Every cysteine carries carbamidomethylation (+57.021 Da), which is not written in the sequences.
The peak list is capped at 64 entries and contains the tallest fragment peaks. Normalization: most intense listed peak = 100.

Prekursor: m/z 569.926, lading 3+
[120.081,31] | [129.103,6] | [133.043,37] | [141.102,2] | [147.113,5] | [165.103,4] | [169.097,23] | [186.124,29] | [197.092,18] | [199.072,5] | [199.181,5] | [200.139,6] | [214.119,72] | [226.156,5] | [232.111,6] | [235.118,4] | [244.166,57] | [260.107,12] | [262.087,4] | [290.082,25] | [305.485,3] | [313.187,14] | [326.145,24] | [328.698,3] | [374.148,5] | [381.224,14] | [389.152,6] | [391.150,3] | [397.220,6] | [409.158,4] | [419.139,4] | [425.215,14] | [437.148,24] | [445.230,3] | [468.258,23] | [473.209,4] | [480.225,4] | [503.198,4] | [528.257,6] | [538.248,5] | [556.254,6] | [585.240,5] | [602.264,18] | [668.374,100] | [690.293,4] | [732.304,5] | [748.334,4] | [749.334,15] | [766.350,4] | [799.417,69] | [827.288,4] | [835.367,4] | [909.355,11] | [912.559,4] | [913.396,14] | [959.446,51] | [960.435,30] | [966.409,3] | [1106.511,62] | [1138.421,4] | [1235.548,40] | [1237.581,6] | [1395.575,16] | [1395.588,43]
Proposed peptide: VNVCEFCMVTSHPK
Assignment confidence: near certain
Lower-ranked matches: none
Calculated monoisotopic mass: 1706.7579 Da; Share of listed intensity explained: 82%; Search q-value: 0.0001; Neutral mass: 1706.756 Da; Residues whose order the peaks leave open: V1-N2, V9-T10
Labelled peaks: y1 at 147.113, y2 at 244.166, y3 at 381.224, y4 at 468.258, y6 at 668.374, y7 at 799.417, y8 at 959.446, y8²⁺ at 480.225, y9 at 1106.511, y10 at 1235.548, y11 at 1395.588, b2 at 214.119, b3 at 313.187, b5 at 602.264, b6 at 749.334, b7 at 909.355, y1-H2O at 129.103, y2-H2O at 226.156, b2-NH3 at 197.092, b5-NH3 at 585.240, b6-NH3 at 732.304, a2 at 186.124, internal VC-CO at 232.111, internal HP at 235.118, internal VC at 260.107, internal CE-CO at 262.087, internal CE at 290.082, internal TSH at 326.145, internal NVC at 374.148, internal VCE at 389.152, internal CMV at 391.150, internal CEF-H2O at 419.139, internal VTSH at 425.215, internal CEF at 437.148, immonium F at 120.081, immonium C(cam) at 133.043

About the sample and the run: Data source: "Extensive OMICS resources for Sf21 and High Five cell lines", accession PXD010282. The study's record names Spodoptera frugiperda and Trichoplusia ni. Conditions of this sample: strain: High Five; material: cells; extract: tryptic peptides, high pH reversed-phase prefractionated; method: MaxQuant Andromeda peak list, HCD FTMS. The protease used was trypsin. Charge deconvolution was applied to those fragments whose charge was readable.